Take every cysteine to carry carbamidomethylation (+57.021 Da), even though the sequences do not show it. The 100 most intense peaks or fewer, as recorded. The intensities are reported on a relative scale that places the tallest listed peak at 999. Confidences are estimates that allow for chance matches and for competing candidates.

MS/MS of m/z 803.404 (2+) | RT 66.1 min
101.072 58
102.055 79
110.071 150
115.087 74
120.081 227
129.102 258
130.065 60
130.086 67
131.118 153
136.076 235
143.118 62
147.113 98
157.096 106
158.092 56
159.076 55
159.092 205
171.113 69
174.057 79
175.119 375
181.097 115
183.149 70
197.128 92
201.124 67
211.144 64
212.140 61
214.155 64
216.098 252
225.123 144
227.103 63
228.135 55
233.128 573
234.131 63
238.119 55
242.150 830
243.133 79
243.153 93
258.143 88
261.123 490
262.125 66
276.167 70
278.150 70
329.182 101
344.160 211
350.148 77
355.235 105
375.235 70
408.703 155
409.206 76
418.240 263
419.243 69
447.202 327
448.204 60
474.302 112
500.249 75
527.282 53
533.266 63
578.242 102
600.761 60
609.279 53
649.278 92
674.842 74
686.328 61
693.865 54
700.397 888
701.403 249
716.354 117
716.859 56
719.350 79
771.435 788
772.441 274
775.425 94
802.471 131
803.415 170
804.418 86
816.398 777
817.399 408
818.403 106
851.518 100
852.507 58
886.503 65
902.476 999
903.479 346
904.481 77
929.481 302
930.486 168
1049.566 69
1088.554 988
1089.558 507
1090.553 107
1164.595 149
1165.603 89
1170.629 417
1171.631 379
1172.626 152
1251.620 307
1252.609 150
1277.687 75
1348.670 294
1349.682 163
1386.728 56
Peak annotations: 175.12 y1 +R, 276.17 y2 +T, 375.24 y3 +V, 474.30 y4 +V, 700.40 y6 +PE, 771.44 y7 +A, 902.48 y8 +M, 1088.55 y9 +W, 1251.62 y10 +Y, 1348.67 y11 +P, 674.84 y11²⁺, 157.10 b2 +VG, 258.14 b3 +T, 158.09 y1-NH3, 716.35 y12-H2O²⁺, 500.25 b5-H2O, 686.33 b6-H2O, 129.10 a2, 159.08 internal GT, 201.12 internal VT, 227.10 internal PE, 233.13 internal PY-CO, 261.12 internal PY, 350.15 internal YW, 447.20 internal PYW, 578.24 internal PYWM, 649.28 internal PYWMA, 102.06 E immonium, 136.08 Y immonium, 159.09 W immonium, 234.13 internal PY-CO+i, 262.13 internal PY+i, 448.20 internal PYW+i, 701.40 y6+i, 716.86 y12-H2O²⁺+i, 772.44 y7+i, 903.48 y8+i, 904.48 y8+2i, 1089.56 y9+i, 1090.55 y9+2i, 1349.68 y11+i
Interpretation: VGTPYWMAPEVVTR (0.90)
Mods: none
Molecular formula: C74H112N18O20S
Explained intensity: 54%
Bonds covered: 11 of 13
Observed mass: 1604.793 Da

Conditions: In terms of species, the sample is from Homo sapiens. Sample conditions: material: liver tissue; method: LC-MS/MS, Q Exactive HF. Note that fragmentation was by HCD.